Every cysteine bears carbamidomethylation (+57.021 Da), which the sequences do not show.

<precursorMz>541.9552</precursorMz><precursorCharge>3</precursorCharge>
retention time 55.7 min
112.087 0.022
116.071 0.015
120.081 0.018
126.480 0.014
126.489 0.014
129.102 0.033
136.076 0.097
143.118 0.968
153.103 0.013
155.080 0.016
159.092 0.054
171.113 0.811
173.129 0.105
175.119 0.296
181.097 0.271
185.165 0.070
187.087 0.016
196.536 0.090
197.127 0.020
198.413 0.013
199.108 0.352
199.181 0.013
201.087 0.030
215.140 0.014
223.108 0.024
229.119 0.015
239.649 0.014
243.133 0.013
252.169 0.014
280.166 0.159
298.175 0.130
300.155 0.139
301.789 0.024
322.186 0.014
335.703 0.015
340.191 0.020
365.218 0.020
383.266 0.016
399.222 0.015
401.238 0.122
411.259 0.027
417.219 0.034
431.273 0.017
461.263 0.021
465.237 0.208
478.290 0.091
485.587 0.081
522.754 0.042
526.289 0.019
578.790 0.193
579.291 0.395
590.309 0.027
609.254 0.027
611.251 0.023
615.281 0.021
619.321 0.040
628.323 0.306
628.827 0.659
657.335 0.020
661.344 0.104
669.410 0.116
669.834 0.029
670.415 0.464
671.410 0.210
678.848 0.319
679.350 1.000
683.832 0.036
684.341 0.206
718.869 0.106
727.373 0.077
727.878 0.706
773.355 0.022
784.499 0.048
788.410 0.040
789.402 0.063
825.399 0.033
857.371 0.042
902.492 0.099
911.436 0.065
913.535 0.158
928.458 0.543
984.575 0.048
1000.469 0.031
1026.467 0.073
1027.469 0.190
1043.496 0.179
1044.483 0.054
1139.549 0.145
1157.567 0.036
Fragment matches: immonium R-NH3 = 112.087 | immonium F = 120.081 | immonium Y = 136.076 | a2 = 143.118 | b2-H2O = 153.103 | b2 = 171.113 | y1 = 175.119 | y3²⁺ = 239.649 | internal PTV-H2O = 280.166 | internal PTV = 298.175 | internal IPTV = 411.259 | y3-NH3 = 461.263 | y3 = 478.290 | internal PTVID = 526.289 | y9²⁺ = 578.790 | y4-NH3 = 590.309 | y10-H2O²⁺ = 619.321 | y10²⁺ = 628.323 | y5-NH3 = 661.344 | y11-H2O²⁺ = 669.834 | y11²⁺ = 678.848 | y12-NH3²⁺ = 718.869 | y12²⁺ = 727.373 | y7-NH3 = 911.436 | y7 = 928.458 | y8-NH3 = 1026.467 | y8 = 1043.496 | y9-NH3 = 1139.549
Likeliest peptide: GIPTVIDSYAEFRR (confidence 0.99)
PTMs: none | Chemical formula: C73H114N20O22 | Precursor mass error: +1.3 ppm | Taxon: Sordaria macrospora | Residues the ladder does not order: G1-I2, S8-E11, F12-R13

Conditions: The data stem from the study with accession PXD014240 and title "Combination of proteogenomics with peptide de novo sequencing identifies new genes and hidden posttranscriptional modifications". The sample material stems from Sordaria macrospora. Recorded for this sample: strain: R19027 (wild type); genotype: wild type; genome: PRJNA391581; material: mycelium; time: 7 days; medium: BMM liquid medium; method: trypsin digestion, pH 8. Digestion: trypsin.